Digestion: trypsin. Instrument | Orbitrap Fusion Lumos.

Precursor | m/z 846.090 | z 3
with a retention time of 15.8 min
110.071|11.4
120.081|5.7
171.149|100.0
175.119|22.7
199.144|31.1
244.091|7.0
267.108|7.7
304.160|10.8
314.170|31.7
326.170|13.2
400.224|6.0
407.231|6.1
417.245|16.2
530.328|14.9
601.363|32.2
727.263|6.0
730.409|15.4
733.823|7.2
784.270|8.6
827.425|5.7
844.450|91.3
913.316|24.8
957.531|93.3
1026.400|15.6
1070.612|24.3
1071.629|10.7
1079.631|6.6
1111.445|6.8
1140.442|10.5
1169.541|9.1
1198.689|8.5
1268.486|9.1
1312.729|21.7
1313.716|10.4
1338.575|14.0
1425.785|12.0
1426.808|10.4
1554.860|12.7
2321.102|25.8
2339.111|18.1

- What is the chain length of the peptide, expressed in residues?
  Residues: 22.

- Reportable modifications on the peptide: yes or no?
  Modifications to report: none.

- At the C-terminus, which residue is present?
  It is arginine (R).

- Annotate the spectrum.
  171.149 a2; 957.531 y8; 844.450 y7; 601.363 y5; 314.170 b3; 199.144 b2; 2321.102 y20-NH3; 1070.612 y9; 175.119 y1; 1312.729 y11; 417.245 y3; 730.409 y6; 530.328 y4; 1338.575 b12; 1554.860 y13; 1425.785 y12; 110.071 imm(H); 304.160 y2; 1169.541 y20++; 1198.689 y10; 267.108 EH internal; 733.823 b13++; 244.091 NE internal; 1111.445 b10; 400.224 y3-NH3; 827.425 y7-NH3

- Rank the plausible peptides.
  VVDASEDEHELNQLLNEALLER
Probability: 99%

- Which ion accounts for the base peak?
  Identity of m/z 171.149: a2 - the first 2 residues (VV), charge 1+, minus CO.

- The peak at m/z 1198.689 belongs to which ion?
  m/z 1198.689 corresponds to y10, i.e. the last 10 residues (QLLNEALLER), charge 1+.